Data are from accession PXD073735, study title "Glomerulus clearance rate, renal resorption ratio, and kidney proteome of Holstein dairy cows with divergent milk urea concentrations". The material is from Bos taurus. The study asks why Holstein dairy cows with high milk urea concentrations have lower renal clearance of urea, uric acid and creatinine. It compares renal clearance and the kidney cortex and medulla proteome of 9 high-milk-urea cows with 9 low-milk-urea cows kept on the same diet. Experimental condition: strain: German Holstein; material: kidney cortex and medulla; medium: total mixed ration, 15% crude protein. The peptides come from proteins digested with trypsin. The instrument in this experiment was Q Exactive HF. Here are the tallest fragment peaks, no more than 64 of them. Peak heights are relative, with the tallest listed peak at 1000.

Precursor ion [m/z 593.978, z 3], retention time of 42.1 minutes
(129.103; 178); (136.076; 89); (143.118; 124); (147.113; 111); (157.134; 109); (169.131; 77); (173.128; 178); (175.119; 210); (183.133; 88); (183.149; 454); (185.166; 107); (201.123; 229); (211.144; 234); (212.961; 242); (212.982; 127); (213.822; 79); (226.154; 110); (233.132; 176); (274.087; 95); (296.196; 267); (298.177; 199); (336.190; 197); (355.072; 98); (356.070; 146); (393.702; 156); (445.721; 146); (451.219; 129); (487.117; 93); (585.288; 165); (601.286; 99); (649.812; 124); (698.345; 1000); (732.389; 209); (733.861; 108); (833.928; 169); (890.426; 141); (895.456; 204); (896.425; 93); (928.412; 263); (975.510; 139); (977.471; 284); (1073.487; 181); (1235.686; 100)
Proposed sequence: ISIAPPKPQAEQEESR
Confidence: almost certain, 99%
Formula: C76H126N22O27
Share of listed intensity explained: 33%
Backbone bonds with an ion: 8 of 15
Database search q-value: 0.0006
Protein match: Anaphase-promoting complex subunit 1 (ANAPC1, A0A3Q1N0U6)
Species: Bos taurus
Neutral mass: 1778.912 Da
Peak identities:
  175.119 y1 +R
  1073.487 y9
  601.286 y10^2 +K
  649.812 y11^2 +P
  698.345 y12^2 +P
  733.861 y13^2 +A
  833.928 y15^2 +SI
  201.123 b2 +IS
  296.196 b3-18
  173.128 a2